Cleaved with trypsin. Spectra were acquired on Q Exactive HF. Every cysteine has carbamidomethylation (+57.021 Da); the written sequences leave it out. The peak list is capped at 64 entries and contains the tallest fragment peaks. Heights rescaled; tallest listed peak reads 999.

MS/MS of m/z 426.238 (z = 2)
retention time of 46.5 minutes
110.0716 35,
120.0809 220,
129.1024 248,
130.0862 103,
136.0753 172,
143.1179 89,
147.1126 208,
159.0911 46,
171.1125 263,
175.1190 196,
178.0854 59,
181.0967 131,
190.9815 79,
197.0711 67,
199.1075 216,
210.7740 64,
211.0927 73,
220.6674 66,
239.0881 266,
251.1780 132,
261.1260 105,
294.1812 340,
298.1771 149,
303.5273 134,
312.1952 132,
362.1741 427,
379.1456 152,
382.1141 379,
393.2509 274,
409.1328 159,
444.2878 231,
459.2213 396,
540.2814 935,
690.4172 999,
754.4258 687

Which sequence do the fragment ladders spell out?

For the precursor at m/z 426.238 in charge state 2+, the neutral mass is 850.461 Da.

Stepping through the y ions from the C-terminus, beginning from water plus a proton (19.018):
y1 147.1126: +128.0948 = K
y2 294.1812: +147.0686 = F
y3 393.2509: +99.0697 = V
y4 540.2814: +147.0305 = M(+15.99)
y6 754.4258: +214.1444 = a gap that fits L/I + T (order open)
Last y ion to MH+: 97.04 = P

Beginning at a proton (1.007), read the b ions from the N-terminus:
b2 199.1075: +198.1002 = a gap that fits P + T (order open)
b3 312.1952: +113.0877 = L/I
b4 459.2213: +147.0261 = M(+15.99)
MH+ less water exceeds the last b ion by 374.24, corresponding to a gap that this step does not resolve

Given the precursor mass, the b ion at 199.1075 and the y ion at 754.4258 break bonds that are 101.06 apart: T

The matched sequence, PTIM(+15.99)VFK, has a theoretical mass of 850.462 Da. The mass differences alone cannot distinguish L from I.

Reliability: high, 99%
What each peak is: y6-CH4SO (690.4172) | y4 (540.2814) | y6 (754.4258) | int. TIM(+15.99) (362.1741) | b4 (459.2213) | y2 (294.1812) | y3 (393.2509) | a2 (171.1125) | y1-H2O (129.1024) | immonium F (120.0809) | b2 (199.1075) | y1 (147.1126) | b3 (312.1952) | b2-H2O (181.0967) | int. IM(+15.99) (261.1260) | y1-NH3 (130.0862)